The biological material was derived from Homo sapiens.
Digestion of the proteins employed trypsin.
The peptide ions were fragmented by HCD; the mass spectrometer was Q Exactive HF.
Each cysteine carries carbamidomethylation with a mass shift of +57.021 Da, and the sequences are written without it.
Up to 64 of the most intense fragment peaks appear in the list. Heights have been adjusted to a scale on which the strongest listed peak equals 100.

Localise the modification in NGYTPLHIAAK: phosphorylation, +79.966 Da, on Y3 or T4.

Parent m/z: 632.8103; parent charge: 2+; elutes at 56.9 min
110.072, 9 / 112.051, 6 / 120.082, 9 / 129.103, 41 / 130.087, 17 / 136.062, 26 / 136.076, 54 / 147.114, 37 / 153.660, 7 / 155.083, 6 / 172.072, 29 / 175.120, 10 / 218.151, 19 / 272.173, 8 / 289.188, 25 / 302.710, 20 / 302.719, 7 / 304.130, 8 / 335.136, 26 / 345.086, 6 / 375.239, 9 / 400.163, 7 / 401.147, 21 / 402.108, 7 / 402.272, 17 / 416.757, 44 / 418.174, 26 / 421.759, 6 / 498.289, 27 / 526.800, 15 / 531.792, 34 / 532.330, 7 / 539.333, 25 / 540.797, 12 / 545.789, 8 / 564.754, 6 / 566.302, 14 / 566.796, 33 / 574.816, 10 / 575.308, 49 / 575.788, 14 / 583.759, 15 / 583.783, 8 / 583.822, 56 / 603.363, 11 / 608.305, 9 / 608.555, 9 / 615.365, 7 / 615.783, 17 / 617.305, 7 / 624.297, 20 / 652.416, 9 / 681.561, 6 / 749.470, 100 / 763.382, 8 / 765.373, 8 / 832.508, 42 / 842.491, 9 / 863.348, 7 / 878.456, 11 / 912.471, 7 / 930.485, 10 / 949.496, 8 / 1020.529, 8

The modification resides on T4; written in full, NGYT(ph)PLHIAAK. Evidence: b3 at 335.136 and y8 at 930.485. Fits T4. Does not fit Y3.

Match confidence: very high
Peak annotations: y1 147.114 | y2 218.151 | y3 289.188 | y4 402.272 | y5 539.333 | y6 652.416 | y7 749.470 | y7++ 375.239 | y8 930.485 | y10++ 575.788 | b2 172.072 | b3 335.136 | b7 863.348 | y1-H2O 129.103 | y1-NH3 130.087 | y8-H3PO4 832.508 | y8-H2O 912.471 | y8-H3PO4++ 416.757 | y9-H3PO4++ 498.289 | y10-H3PO4++ 526.800 | b4-H3PO4 418.174 | b7-H3PO4 765.373 | b8-H3PO4 878.456 | b9-H3PO4 949.496 | b10-H3PO4 1020.529 | p-H3PO4++ 583.822 | p-NH3++ 624.297 | YT(ph) internal 345.086 | GYT(ph) internal 402.108 | PLHIA internal 532.330 | PLHIAA internal 603.363 | immonium H 110.072 | immonium Y 136.076